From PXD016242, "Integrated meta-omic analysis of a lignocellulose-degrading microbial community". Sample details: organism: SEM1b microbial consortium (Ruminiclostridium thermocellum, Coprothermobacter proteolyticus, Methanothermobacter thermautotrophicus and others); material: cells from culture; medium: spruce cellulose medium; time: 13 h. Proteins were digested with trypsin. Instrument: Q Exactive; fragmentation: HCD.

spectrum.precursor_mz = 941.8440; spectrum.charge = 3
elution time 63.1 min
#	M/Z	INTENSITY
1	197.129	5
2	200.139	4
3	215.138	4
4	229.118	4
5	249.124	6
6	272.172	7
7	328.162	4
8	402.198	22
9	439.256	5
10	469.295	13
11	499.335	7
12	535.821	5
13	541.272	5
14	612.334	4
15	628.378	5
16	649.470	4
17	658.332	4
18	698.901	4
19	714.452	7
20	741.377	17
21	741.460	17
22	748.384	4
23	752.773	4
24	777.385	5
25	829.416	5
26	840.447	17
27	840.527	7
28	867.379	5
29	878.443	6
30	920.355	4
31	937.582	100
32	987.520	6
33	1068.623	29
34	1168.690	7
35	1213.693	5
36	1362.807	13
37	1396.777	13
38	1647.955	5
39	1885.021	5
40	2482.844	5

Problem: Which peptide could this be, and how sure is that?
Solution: TGKDPLEVFEQALNNVMPVLEVKPR (very high, 99%)

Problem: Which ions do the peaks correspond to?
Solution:
int. PV: 197.129
int. EV: 229.118
y2: 272.172
int. NNV: 328.162
b4: 402.198
int. PLEV: 439.256
y8^2: 469.295
y4: 499.335
b6: 612.334
y5: 628.378
b12^2: 658.332
b7: 741.377
y6: 741.460
b8: 840.447
y7: 840.527
b16^2: 878.443
y8: 937.582
b9: 987.520
y9: 1068.623

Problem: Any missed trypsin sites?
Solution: It contains 1, located after K3.

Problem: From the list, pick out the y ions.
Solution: y2, y4, y5, y6, y7, y8 and y9.

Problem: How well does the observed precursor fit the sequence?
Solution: The deviation from the calculated m/z of 941.8406 is +3.6 ppm.